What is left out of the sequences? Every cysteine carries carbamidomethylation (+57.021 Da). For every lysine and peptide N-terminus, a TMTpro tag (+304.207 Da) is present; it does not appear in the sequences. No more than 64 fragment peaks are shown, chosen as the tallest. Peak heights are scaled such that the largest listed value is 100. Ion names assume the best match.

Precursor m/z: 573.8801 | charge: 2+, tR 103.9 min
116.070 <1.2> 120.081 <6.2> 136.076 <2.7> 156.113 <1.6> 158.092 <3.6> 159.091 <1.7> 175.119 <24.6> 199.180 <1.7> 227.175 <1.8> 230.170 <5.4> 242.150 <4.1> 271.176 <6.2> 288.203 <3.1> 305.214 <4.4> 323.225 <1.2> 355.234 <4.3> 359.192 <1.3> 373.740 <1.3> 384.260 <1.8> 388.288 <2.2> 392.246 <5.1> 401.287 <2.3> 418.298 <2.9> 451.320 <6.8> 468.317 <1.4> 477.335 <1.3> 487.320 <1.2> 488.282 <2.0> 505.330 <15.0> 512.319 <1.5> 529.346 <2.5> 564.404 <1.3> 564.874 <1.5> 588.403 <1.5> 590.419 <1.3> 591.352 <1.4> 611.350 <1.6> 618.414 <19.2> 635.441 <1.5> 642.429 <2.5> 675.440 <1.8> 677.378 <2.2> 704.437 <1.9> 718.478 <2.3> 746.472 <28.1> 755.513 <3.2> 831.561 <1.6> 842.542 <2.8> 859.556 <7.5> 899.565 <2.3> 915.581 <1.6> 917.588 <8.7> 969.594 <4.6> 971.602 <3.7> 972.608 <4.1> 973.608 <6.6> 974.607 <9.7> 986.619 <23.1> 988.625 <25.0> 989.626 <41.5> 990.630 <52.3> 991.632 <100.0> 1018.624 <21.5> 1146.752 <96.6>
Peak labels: y1 = 175.119 | y2 = 288.203 | y3 = 401.287 | y4 = 529.346 | y5 = 642.429 | y6 = 755.513 | b1 = 392.246 | b2 = 505.330 | b3 = 618.414 | b4 = 746.472 | b5 = 859.556 | y1-NH3 = 158.092 | y2-NH3 = 271.176 | y3-NH3 = 384.260 | y4-NH3 = 512.319 | b2-H2O = 487.320 | a2 = 477.335 | a3 = 590.419 | a4 = 718.478 | a5 = 831.561 | parent-H2O^2 = 564.874 | parent = 1146.752 | LLQ internal = 355.234 | LLQI internal = 468.317 | intact tag = 305.214
Peptide call: SLLQILR
Assignment confidence: secure
Next best: -
Formula: C46[13C]7H96N12[15N]2O13
Calculated monoisotopic mass: 1145.7457 Da
Precursor error: -0.0 ppm
Share of listed intensity explained: 40%
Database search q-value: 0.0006
Stretches of unproven order: none

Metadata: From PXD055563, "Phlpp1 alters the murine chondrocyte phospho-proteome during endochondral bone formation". The sample was taken from Mus musculus. Cleaved with trypsin. Mass spectrometer: Orbitrap Fusion Lumos.